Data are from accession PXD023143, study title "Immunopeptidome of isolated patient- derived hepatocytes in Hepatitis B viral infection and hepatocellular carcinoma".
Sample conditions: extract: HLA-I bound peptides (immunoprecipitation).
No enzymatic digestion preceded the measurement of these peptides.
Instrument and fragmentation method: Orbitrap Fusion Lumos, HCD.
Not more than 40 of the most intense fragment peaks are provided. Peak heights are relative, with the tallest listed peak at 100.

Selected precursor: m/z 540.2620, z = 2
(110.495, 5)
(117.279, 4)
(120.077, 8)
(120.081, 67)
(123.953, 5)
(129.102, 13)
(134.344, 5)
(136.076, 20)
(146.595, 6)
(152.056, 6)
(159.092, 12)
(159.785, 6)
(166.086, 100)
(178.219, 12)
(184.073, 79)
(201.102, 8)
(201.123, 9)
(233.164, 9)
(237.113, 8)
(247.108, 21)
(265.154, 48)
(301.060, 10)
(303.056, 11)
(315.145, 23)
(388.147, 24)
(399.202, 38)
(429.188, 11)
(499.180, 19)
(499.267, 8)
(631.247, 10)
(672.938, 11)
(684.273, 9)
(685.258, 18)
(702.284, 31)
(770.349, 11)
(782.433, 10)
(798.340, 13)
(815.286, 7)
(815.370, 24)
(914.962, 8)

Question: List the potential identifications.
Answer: WQNSDAIVF, very strong

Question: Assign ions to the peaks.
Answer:
y1 166.086
y2 265.154
b2 315.145
b3 429.188
b5 631.247
b6 702.284
b7 815.370
b6-H2O 684.273
b6-NH3 685.258
b7-NH3 798.340
int NSDA 388.147
imm F 120.081
imm W 159.092

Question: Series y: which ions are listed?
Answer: y1 and y2.

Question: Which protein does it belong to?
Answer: Macrophage receptor MARCO (MARCO, Q9UEW3), residues 451 to 459.

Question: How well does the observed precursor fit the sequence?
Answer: Calculation gives m/z 540.2615, hence an error of +1.0 ppm.